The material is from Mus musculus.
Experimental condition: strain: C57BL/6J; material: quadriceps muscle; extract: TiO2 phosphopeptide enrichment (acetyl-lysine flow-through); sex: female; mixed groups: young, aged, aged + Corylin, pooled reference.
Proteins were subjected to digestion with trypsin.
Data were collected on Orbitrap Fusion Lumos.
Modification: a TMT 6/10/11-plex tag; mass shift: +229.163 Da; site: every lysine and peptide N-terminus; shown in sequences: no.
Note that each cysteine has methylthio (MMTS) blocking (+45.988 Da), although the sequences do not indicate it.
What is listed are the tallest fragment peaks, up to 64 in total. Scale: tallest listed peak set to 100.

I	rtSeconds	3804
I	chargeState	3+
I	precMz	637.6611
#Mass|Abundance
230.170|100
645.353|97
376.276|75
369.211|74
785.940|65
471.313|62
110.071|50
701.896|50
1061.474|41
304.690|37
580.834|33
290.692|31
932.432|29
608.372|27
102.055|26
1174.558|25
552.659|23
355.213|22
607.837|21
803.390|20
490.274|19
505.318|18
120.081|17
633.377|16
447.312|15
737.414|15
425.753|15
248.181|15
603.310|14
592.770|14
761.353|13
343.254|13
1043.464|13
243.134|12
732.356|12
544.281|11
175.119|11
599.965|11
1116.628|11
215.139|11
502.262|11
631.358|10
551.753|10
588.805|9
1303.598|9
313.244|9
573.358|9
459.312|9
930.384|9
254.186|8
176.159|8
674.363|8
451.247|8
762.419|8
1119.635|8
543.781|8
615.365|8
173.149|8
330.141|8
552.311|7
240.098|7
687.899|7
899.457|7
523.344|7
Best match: IQHELEEAEERADI
Reliability: low
Competing matches: LQHELEEAEERADI - low
The I/L forms fit the peaks equally well.
Fragment ions for the first candidate:
m/z 230.170: tag ion
m/z 369.211: b4++
m/z 471.313: b2
m/z 110.071: immonium H
m/z 1061.474: y9
m/z 304.690: b3++
m/z 932.432: y8
m/z 608.372: b3
m/z 102.055: immonium E
m/z 1174.558: y10
m/z 803.390: y7
m/z 490.274: b6++
m/z 737.414: b4
m/z 425.753: b5++
m/z 603.310: y5
m/z 343.254: b1
m/z 1043.464: y9-H2O
m/z 732.356: y6
m/z 1303.598: y11